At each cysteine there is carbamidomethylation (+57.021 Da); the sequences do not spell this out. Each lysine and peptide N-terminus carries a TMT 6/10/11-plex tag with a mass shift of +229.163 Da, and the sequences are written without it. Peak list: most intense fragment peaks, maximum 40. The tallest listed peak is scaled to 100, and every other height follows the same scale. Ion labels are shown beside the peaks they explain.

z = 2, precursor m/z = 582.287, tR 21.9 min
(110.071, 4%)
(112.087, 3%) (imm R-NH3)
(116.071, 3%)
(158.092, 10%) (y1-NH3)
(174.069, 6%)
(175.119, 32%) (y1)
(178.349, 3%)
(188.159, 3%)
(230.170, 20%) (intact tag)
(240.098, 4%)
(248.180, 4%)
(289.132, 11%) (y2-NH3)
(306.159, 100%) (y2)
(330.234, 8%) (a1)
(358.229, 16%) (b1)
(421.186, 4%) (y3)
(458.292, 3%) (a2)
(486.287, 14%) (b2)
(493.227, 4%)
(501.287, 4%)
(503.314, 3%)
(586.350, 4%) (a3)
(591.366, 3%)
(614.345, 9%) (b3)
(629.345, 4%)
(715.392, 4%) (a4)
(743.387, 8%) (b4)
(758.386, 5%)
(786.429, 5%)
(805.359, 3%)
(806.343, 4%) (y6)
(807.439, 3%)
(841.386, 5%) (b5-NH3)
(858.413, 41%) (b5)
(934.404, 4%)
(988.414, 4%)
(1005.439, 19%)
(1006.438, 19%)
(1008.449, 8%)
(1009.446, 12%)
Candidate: QQQEDMR
Reliability: confident, 99%
Alternatives: none
PTMs: only the fixed ones
Molecular formula: C43[13C]4H79N14[15N]O17S
Intensity explained: 70%
Backbone bonds with an ion: 6 of 6

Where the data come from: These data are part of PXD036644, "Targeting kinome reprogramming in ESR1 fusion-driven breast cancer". Species listed for the study: Homo sapiens and Mus musculus. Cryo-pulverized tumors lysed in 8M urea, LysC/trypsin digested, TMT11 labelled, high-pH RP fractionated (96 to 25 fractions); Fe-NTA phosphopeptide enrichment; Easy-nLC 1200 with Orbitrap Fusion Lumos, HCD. Sample conditions: material: patient-derived xenograft tumor; clinical group: ER-positive breast cancer; fraction: 04. Digestion was done with trypsin. Fragmentation method: HCD.